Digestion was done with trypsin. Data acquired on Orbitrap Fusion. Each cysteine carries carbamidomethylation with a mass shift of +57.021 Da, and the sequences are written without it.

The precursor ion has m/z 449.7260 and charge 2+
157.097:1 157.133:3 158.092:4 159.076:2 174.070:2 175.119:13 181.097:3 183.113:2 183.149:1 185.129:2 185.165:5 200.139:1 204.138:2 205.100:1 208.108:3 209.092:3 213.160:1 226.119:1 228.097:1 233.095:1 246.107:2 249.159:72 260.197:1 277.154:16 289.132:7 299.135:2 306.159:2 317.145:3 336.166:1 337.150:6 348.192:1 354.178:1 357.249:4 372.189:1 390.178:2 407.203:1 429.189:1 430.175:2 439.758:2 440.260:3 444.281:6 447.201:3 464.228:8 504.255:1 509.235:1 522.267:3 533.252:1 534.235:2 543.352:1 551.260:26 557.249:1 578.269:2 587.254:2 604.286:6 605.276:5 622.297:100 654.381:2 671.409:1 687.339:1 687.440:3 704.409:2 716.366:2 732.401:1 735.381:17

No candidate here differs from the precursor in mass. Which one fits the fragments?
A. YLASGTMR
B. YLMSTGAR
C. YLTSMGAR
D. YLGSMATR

A (YLASGTMR).

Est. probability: 0.99
Peak annotations: 157.133 int LA-28, 158.092 y1-17, 159.076 int AS, 175.119 y1, 185.129 int LA, 205.100 int TM-28, 228.097 int SGT-18, 233.095 int TM, 246.107 int SGT, 249.159 a2, 277.154 b2, 289.132 y2-17, 306.159 y2, 317.145 int ASGT, 348.192 b3, 390.178 y3-17, 407.203 y3, 447.201 y4-17, 464.228 y4, 533.252 y5-18, 534.235 y5-17, 551.260 y5, 604.286 y6-18, 605.276 y6-17, 622.297 y6, 735.381 y7
Looks chimeric with: QPQVSPLK (2+, m/z 448.76): 226.119 b2, 260.197 y2, 354.178 b3, 357.249 y3, 444.281 y4, 543.352 y5, 671.409 y6